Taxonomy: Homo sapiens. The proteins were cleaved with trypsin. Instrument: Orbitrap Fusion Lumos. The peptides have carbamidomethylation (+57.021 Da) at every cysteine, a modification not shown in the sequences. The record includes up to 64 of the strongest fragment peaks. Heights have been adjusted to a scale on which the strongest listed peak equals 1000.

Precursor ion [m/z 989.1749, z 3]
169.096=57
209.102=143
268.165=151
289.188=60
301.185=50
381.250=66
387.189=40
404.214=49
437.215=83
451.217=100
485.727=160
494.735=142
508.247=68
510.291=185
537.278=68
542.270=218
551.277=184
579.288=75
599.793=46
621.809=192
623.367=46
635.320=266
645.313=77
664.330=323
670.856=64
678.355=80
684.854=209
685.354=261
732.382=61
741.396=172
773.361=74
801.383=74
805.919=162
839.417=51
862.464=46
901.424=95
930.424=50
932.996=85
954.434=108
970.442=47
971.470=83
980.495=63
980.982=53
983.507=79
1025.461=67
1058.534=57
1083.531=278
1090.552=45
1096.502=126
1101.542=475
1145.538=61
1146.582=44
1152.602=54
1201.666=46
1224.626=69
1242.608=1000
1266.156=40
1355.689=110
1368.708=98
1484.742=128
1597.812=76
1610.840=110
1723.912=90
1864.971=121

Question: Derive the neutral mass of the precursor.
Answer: 2964.503 Da, from (m/z − 1.00728) × 3.

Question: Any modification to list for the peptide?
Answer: No, none to report.

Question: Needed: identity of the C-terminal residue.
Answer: Lysine, symbol K.

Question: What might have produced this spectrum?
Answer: HALDAHQQSIPAVLEIPSKEHPYDAAK 99%

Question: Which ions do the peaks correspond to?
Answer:
internal-PA	169.096
b2	209.102
internal-PAV	268.165
y3	289.188
internal-IPAV	381.250
b7++	387.189
y4	404.214
b4	437.215
b8++	451.217
b9-H2O++	485.727
b9++	494.735
b5	508.247
internal-PAVLE	510.291
b10-H2O++	542.270
b10++	551.277
internal-PSKEH	579.288
b11++	599.793
y11++	621.809
b12++	635.320
b6	645.313
y6	664.330
y12++	678.355
b13++	684.854
b13++ 13C	685.354
b14-H2O++	732.382
b14++	741.396
b7	773.361
y7	801.383
b15++	805.919
b16++	862.464
b8	901.424
y8	930.424
y17++	932.996
b9-H2O	970.442
p-NH3+++	983.507
y9	1058.534
b10-H2O	1083.531
b10	1101.542
y10	1145.538
y21-NH3++	1152.602
y11	1242.608
y12	1355.689
b13	1368.708
y13	1484.742
y14	1597.812
b15	1610.840
b16	1723.912
y17	1864.971

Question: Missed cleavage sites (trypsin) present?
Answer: Yes, 1; the enzyme did not cut after K19.